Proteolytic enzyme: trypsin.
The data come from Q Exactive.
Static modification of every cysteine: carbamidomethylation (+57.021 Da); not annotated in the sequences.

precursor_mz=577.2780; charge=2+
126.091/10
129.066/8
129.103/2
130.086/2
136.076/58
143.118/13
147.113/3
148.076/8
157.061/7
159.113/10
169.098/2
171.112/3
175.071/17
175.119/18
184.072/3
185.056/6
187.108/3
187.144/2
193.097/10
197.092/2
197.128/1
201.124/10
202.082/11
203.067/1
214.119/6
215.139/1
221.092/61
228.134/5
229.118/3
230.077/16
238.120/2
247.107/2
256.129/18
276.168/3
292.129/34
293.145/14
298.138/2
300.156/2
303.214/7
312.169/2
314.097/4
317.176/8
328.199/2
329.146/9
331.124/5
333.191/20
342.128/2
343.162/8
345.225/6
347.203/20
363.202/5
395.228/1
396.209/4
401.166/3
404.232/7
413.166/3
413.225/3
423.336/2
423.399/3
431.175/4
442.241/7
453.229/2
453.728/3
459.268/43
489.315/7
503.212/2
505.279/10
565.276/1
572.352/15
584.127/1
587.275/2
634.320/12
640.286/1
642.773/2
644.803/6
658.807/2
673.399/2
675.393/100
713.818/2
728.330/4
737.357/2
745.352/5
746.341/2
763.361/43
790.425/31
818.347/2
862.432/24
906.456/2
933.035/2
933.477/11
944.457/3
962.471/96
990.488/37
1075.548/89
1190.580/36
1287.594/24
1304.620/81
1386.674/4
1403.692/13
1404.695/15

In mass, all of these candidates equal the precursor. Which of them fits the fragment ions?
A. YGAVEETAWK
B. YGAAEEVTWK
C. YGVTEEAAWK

Candidate A. A count of matched b and y ions gives 11 for A, 7 for B and 6 for C.

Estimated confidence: very high
Peak identities:
147.113 y1
333.191 y2
404.232 y3
505.279 y4
634.320 y5
763.361 y6
862.432 y7
933.477 y8
990.488 y9
221.092 b2
292.129 b3
129.103 y1-18
130.086 y1-17
745.352 y6-18
746.341 y6-17
193.097 a2
228.134 int(GAV)
300.156 int(AVE)
431.175 int(EETA)
136.076 imm Y